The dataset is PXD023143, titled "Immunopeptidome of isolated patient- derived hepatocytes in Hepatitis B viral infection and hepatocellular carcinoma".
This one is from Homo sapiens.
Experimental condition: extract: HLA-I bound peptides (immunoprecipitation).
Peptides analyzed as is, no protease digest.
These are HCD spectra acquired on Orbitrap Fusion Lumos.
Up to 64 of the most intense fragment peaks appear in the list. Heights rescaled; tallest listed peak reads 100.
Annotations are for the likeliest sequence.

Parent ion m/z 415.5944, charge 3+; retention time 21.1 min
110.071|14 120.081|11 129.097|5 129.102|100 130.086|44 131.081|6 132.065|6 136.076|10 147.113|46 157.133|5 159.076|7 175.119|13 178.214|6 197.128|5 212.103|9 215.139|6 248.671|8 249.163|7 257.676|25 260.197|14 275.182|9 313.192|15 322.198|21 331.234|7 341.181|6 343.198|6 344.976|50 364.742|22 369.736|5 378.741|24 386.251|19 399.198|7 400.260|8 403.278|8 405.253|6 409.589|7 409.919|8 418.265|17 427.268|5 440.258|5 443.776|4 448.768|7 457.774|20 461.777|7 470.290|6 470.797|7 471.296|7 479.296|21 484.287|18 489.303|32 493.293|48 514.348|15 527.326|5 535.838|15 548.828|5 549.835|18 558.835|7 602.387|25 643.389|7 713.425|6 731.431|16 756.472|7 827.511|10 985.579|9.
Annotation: y1 +K (147.113) | y2 +L (260.197) | y3 +A (331.234) | y4 +S (418.265) | y5 +A (489.303) | y6 +L (602.387) | y7 +E (731.431) | b3 +RTK (386.251) | b4 +K (514.348) | b4 2+ (257.676) | b5 +E (643.389) | b5 2+ (322.198) | b6 +L (756.472) | b6 2+ (378.741) | b7 +A (827.511) | b8 2+ +S (457.774) | b9 +A (985.579) | b9 2+ (493.293) | b10 2+ +L (549.835) | y1-H2O (129.102) | y1-NH3 (130.086) | y4-H2O (400.260) | y5-H2O (471.296) | y7-H2O (713.425) | b4-H2O 2+ (248.671) | b4-NH3 2+ (249.163) | b5-H2O 2+ (313.192) | b6-H2O 2+ (369.736) | b7-H2O 2+ (405.253) | b8-H2O 2+ (448.768) | b9-H2O 2+ (484.287) | p-H2O 3+ (409.589) | p-NH3 3+ (409.919) | int AS-CO (131.081) | int AS (159.076) | int LASA (343.198)
Call: RTKKELASALK (99%)
PTMs: none
Molecular formula: C54H101N17O16
Theoretical neutral mass: 1243.7612 Da
Intensity explained: 70%
Bond coverage: 8 of 10
Order taken from the database: R1-K3